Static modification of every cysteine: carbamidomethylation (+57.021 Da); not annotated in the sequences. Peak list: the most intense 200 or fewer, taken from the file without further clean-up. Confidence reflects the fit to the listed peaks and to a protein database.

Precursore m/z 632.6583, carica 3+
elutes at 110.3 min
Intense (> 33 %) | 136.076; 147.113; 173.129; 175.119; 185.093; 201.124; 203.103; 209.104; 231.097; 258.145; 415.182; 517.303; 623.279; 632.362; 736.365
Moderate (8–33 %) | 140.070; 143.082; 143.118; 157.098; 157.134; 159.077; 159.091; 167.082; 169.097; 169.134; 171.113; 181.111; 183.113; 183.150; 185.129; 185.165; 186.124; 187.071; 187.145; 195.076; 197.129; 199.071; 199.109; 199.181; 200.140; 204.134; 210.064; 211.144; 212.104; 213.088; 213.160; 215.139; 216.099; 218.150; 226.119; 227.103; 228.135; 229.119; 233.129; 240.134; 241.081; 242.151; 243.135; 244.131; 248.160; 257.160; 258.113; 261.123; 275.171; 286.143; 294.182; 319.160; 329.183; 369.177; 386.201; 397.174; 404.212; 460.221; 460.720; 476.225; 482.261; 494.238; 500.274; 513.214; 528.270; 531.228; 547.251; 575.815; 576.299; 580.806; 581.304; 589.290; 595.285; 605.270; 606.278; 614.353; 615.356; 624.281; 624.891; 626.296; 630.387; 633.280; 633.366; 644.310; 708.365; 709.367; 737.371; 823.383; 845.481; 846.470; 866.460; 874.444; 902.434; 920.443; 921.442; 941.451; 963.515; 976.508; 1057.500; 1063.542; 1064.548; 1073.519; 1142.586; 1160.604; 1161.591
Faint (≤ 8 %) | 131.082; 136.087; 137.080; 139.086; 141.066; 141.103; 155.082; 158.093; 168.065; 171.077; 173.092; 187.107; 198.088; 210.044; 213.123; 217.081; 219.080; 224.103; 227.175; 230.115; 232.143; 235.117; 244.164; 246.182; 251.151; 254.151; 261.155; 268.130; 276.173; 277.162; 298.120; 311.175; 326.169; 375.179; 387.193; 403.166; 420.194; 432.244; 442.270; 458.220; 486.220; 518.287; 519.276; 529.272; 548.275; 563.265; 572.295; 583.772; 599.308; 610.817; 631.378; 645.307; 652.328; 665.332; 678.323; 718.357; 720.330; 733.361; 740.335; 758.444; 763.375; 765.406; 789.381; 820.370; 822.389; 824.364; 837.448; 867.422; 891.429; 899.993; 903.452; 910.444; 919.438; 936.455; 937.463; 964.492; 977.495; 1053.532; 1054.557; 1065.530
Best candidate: HAPSTELPSMSQIIEQK, confident, 99%
Chemical formula: C81H134N22O28S; Intensity explained: 37%; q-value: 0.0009; Protein: Golgi-specific brefeldin A-resistance guanine nucleotide exchange factor 1 homolog (gbf-1, G5EGS5); Organism: Caenorhabditis elegans; Measured neutral mass: 1894.953 Da; Order not fixed by the main ion series: H1-A2, P3-T5
Peaks accounted for:
ion	m/z
y1	147.113
y2	275.171
y3	404.212
y4	517.303
y5	630.387
y6	758.444
y7	845.481
y8	976.508
y9	1063.542
y10	1160.604
y10++	580.806
b2	209.104
b5	494.238
b6	623.279
b7	736.365
b9	920.443
y2-H2O	257.160
y2-NH3	258.145
y3-H2O	386.201
y3-NH3	387.193
y4-NH3	500.274
y10-H2O	1142.586
y10-NH3++	572.295
b4-H2O	375.179
b5-H2O	476.225
b6-H2O	605.270
b7-H2O	718.357
b9-H2O	902.434
a2	181.111
a6	595.285
a7	708.365
internal PST-H2O	268.130
internal PST	286.143
internal SQI-H2O	311.175
internal SQI	329.183
internal PSMS	403.166
internal PSTE	415.182
internal SQII	442.270
internal MSQI	460.221
internal PSTEL	528.270
internal PSMSQ	531.228
internal PSMSQI	644.310
y2 iso1	276.173
internal PSTEL iso1	529.272
y10++ iso1	581.304
b6-H2O iso1	606.278
b6 iso1	624.281
a7 iso1	709.367
b7 iso1	737.371
b9 iso1	921.442
y9 iso1	1064.548

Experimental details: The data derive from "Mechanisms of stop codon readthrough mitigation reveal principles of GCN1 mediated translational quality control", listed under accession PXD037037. Organisms in this study: Caenorhabditis elegans and Homo sapiens. Protease used: trypsin. Recorded with HCD fragmentation (instrument: Q Exactive HF).